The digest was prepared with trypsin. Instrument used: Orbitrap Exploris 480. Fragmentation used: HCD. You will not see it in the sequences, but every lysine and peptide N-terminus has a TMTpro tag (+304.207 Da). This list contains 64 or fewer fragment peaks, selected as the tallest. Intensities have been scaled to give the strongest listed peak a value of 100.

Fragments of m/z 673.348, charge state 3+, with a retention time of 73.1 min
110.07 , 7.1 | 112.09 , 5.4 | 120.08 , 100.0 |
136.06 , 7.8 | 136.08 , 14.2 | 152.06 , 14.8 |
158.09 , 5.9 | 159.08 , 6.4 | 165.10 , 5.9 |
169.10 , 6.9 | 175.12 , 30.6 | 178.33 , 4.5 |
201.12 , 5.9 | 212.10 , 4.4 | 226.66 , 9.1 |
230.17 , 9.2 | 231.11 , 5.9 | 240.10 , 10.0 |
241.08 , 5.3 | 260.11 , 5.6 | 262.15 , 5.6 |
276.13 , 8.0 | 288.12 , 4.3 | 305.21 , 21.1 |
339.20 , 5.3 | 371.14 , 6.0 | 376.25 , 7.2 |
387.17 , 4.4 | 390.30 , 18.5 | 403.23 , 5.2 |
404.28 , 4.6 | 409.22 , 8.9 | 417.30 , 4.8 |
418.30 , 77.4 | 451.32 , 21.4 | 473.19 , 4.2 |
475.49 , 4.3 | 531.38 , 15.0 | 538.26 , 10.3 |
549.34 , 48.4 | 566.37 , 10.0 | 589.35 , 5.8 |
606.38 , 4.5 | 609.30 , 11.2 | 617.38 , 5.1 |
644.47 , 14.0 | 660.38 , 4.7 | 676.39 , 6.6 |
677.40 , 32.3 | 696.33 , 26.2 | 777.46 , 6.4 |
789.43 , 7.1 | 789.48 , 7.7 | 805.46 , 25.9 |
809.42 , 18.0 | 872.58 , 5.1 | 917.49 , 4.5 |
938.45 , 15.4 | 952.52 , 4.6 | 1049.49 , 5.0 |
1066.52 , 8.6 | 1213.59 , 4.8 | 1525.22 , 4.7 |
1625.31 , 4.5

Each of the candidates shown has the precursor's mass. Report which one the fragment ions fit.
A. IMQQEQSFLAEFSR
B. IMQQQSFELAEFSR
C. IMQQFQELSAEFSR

Option C.

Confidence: 99%
Fragment annotation:
R-17 immonium 112.09
F immonium 120.08
y1-17 158.09
int. SA 159.08
y1 175.12
int. LS 201.12
int. MQ 260.11
y2 262.15
int. QF 276.13
int. SAE 288.12
tag ion 305.21
a1 390.30
y3 409.22
b1 418.30
y4 538.26
b2 549.34
y5 609.30
b3 677.40
y6 696.33
a4 777.46
b4 805.46
y7 809.42
y8 938.45
b5 952.52
y9-17 1049.49
y9 1066.52
y10 1213.59